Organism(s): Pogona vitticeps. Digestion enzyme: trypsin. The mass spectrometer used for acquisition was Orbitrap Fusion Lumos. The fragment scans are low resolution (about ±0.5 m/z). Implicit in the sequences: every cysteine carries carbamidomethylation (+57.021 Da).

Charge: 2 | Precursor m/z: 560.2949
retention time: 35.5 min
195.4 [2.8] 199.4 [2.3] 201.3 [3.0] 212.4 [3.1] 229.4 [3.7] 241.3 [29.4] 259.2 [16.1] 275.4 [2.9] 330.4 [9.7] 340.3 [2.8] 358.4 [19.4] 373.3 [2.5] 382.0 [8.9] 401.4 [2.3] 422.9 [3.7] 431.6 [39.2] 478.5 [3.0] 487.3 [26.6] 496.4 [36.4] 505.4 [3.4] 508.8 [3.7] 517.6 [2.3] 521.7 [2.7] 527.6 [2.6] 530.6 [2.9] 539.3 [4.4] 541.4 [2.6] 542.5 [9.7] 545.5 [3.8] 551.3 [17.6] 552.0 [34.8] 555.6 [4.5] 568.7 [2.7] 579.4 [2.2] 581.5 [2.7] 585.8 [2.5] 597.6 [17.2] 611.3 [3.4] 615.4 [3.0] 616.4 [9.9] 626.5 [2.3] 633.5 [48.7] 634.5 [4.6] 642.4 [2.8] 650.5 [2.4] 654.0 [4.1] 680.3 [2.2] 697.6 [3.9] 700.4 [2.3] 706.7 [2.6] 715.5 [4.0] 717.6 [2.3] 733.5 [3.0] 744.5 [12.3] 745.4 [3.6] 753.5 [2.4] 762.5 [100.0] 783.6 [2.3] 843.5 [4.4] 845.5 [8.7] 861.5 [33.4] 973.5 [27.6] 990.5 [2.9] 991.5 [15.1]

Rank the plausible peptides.
#1 (ac)-SEVEAMRKK | 0.99

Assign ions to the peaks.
{"b2-H2O": 241.3, "b2": 259.2, "a3": 330.4, "b3-H2O": 340.3, "b3": 358.4, "y6²⁺": 382.0, "y7²⁺": 431.6, "b4": 487.3, "y4-NH3": 545.5, "precursor-H2O²⁺": 551.3, "y5-H2O": 615.4, "y5-NH3": 616.4, "y5": 633.5, "y5 iso1": 634.5, "y6-H2O": 744.5, "y6": 762.5, "y7-H2O": 843.5, "b7": 845.5, "y7": 861.5, "b8": 973.5, "y8": 990.5}